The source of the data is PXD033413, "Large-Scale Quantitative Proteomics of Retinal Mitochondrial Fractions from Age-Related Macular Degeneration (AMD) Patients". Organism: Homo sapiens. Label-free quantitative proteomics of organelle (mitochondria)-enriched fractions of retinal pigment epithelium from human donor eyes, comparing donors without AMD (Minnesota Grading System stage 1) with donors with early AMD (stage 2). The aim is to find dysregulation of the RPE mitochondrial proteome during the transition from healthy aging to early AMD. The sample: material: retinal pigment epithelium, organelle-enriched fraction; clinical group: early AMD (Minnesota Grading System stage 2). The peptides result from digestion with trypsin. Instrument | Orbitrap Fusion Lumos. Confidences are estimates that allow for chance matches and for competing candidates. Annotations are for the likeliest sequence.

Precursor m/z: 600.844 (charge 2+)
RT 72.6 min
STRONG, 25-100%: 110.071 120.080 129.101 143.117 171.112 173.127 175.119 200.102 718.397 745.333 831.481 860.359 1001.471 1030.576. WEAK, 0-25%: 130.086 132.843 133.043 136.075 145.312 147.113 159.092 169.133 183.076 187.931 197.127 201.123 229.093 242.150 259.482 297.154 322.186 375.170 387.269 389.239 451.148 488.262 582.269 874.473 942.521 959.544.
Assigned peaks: y1-H2O (129.101) | y1-NH3 (130.086) | a2 (143.117) | y1 (147.113) | b2 (171.112) | int. LS-CO (173.127) | int. AQ (200.102) | int. LS (201.123) | b3 (242.150) | y3 (389.239) | y6 (718.397) | y7 (831.481) | y8-NH3 (942.521) | y8 (959.544) | y9 (1030.576)
Best hit: AVAQLSLELEK (very high)
From protein: Coiled-coil domain-containing protein 127 (CCDC127, Q96BQ5)
Residues: 84-94
Organism: Homo sapiens
Residues whose order the peaks leave open: A1-V2, S6-E8, L9-E10